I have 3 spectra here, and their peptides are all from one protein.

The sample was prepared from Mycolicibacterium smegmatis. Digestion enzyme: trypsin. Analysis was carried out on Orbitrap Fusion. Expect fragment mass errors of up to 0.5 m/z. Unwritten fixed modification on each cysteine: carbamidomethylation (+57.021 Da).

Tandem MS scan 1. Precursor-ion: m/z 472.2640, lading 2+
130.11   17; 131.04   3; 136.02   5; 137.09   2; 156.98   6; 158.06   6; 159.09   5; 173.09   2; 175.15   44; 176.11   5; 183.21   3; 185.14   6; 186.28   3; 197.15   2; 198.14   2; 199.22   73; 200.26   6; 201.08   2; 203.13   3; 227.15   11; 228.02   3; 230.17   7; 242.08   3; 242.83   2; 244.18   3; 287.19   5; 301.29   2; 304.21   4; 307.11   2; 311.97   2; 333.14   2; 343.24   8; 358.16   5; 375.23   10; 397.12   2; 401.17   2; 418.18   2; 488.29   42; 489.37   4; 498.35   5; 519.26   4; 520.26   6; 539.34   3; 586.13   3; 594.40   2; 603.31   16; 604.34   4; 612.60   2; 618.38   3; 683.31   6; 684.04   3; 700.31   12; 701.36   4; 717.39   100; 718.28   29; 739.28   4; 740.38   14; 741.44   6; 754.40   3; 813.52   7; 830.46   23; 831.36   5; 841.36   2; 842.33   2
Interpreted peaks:
| m/z | ion |
|---|---|
| 175.15 | y1 |
| 304.21 | y2 |
| 375.23 | y3 |
| 488.29 | y4 |
| 603.31 | y5 |
| 717.39 | y6 |
| 830.46 | y7 |
| 227.15 | b2 |
| 287.19 | y2-NH3 |
| 358.16 | y3-NH3 |
| 700.31 | y6-NH3 |
| 813.52 | y7-NH3 |
| 199.22 | a2 |
| 489.37 | y4+i |
| 604.34 | y5+i |
| 701.36 | y6-NH3+i |
| 718.28 | y6+i |
| 831.36 | y7+i |
Putative IDs: {"IINDLAER": "99%"}

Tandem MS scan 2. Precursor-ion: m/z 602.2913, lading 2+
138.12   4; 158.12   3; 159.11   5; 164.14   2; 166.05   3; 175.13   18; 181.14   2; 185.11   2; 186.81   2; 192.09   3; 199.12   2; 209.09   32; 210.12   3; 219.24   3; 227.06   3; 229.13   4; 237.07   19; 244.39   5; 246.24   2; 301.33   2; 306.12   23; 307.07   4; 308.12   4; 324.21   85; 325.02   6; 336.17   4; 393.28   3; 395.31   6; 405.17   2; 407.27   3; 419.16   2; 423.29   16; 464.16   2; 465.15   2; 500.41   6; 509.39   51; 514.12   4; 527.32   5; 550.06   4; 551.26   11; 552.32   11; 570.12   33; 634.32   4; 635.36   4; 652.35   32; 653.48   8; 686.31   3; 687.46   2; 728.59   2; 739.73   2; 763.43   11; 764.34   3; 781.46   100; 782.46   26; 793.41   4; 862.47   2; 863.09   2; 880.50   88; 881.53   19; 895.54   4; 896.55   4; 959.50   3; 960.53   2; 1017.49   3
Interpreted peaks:
| m/z | ion |
|---|---|
| 175.13 | y1 |
| 246.24 | y2 |
| 393.28 | y3 |
| 551.26 | y5 |
| 652.35 | y6 |
| 781.46 | y7 |
| 880.50 | y8 |
| 1017.49 | y9 |
| 509.39 | y9^2 |
| 324.21 | b3 |
| 423.29 | b4 |
| 552.32 | b5 |
| 158.12 | y1-NH3 |
| 229.13 | y2-NH3 |
| 634.32 | y6-H2O |
| 763.43 | y7-H2O |
| 862.47 | y8-H2O |
| 306.12 | b3-H2O |
| 405.17 | b4-H2O |
| 793.41 | b8-H2O |
| 159.11 | a2 |
| 395.31 | a4 |
| 653.48 | y6+i |
| 782.46 | y7+i |
| 881.53 | y8+i |
Putative IDs: {"DAHVETSAFAR": "99%"}

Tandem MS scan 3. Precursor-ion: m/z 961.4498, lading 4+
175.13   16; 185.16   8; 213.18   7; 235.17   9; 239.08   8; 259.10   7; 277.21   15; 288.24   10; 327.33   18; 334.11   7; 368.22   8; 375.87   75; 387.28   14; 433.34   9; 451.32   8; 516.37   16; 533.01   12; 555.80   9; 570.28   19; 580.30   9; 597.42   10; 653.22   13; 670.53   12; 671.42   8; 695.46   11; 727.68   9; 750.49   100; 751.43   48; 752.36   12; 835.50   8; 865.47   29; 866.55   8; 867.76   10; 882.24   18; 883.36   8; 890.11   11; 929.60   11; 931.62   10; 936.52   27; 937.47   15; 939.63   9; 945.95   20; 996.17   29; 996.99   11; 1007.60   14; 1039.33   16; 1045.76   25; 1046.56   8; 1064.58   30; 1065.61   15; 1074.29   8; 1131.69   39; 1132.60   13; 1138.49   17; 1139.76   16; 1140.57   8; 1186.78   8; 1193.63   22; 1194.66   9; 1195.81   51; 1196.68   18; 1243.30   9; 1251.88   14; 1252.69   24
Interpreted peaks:
| m/z | ion |
|---|---|
| 175.13 | y1 |
| 288.24 | y2 |
| 387.28 | y3 |
| 516.37 | y4 |
| 259.10 | y4^2 |
| 327.33 | y5^2 |
| 750.49 | y6 |
| 375.87 | y6^2 |
| 865.47 | y7 |
| 936.52 | y8 |
| 1007.60 | y9 |
| 1064.58 | y10 |
| 533.01 | y10^2 |
| 1193.63 | y11 |
| 597.42 | y11^2 |
| 213.18 | b2 |
| 451.32 | b4 |
| 580.30 | b5 |
| 695.46 | b6 |
| 1138.49 | b11 |
| 931.62 | b18^2 |
| 996.17 | b19^2 |
| 1045.76 | b20^2 |
| 1074.29 | b21^2 |
| 1131.69 | b22^2 |
| 835.50 | b8-H2O |
| 185.16 | a2 |
| 433.34 | y7^2 or b4-H2O |
| 727.68 | y13^2 or b14^2 |
| 1186.78 | b23-H2O^2 or y22-H2O^2 |
| 1195.81 | y22^2 or b23^2 |
| 751.43 | y6+i |
| 866.55 | y7+i |
| 937.47 | y8+i |
| 1065.61 | y10+i |
| 1194.66 | y11+i |
Putative IDs: {"VITHEDGTEGVLSDGDHVEVGDQLM[Oxidation]EGAADPHEVLR": "99%"}

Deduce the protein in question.
DNA-directed RNA polymerase subunit beta' (rpoC, A0QS66).

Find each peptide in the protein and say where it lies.
IINDLAER (695-702), DAHVETSAFAR (912-922), VITHEDGTEGVLSDGDHVEVGDQLMEGAADPHEVLR (1089-1124).

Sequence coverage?
The peptides cover 55 of the 1317 residues, i.e. 4%.